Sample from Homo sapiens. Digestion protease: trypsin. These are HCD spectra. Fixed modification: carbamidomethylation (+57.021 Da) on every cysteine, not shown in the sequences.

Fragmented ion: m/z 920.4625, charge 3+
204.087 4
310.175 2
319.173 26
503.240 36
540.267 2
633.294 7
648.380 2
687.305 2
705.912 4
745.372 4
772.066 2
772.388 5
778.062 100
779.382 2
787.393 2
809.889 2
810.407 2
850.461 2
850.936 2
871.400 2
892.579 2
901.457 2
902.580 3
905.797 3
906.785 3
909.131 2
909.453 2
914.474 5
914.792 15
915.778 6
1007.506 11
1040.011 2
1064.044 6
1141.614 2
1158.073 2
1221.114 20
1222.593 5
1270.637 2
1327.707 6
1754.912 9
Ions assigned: 319.17 y3, 503.24 y9^2+, 633.29 y6, 745.37 y14^2+, 809.89 y15^2+, 914.47 parent-18^3+, 914.79 parent-17^3+, 1040.01 y19^2+, 1064.04 b19^2+, 1141.61 b10, 1158.07 y21-17^2+, 1221.11 b22^2+, 1270.64 b11, 1754.91 b16
Proposed sequence: AIQDPRLFAEEKAVADTRDQADGSR - 0.90
Chemical formula: C115H187N37O42; Theoretical neutral mass: 2758.3634 Da; Precursor error: +0.8 ppm; Explained intensity: 43%; Backbone bonds with an ion: 6 of 24; Observed mass: 2758.366 Da; Residues the ladder does not order: A1-R6, L7-E10, K12-D16, T17-D19, Q20-D22, G23-R25